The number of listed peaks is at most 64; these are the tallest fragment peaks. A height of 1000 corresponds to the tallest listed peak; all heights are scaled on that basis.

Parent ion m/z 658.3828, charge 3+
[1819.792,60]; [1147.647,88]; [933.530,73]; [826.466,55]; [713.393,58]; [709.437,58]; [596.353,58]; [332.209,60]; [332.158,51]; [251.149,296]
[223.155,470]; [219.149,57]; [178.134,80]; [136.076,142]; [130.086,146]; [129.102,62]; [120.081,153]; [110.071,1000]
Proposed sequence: HIVSYLLTLSHLAAVAHK
Estimated probability: 90%
Chemical formula: C92H149N25O23; Theoretical neutral mass: 1972.1258 Da; Precursor mass error: +0.4 ppm; Intensity explained: 86%; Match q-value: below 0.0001; Source protein: Probable arginine--tRNA ligase, mitochondrial (RARS2, Q5T160); Location: 520-537
Fragment ions: 596.353 [y6], 709.437 [y7], 933.530 [y9], 1147.647 [y11], 251.149 [b2], 713.393 [b6], 826.466 [b7], 129.102 [y1-H2O], 130.086 [y1-NH3], 332.209 [b3-H2O], 223.155 [a2], 110.071 [immonium H], 136.076 [immonium Y]

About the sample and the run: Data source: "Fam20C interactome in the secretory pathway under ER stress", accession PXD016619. Origin (species): Homo sapiens. The sample: strain: HepG2; material: cells; genotype: FLAG-tagged Fam20C overexpression; extract: anti-FLAG immunoprecipitation, in-gel digest. The digestion used trypsin. The instrument in this experiment was Q Exactive; ions were fragmented by HCD.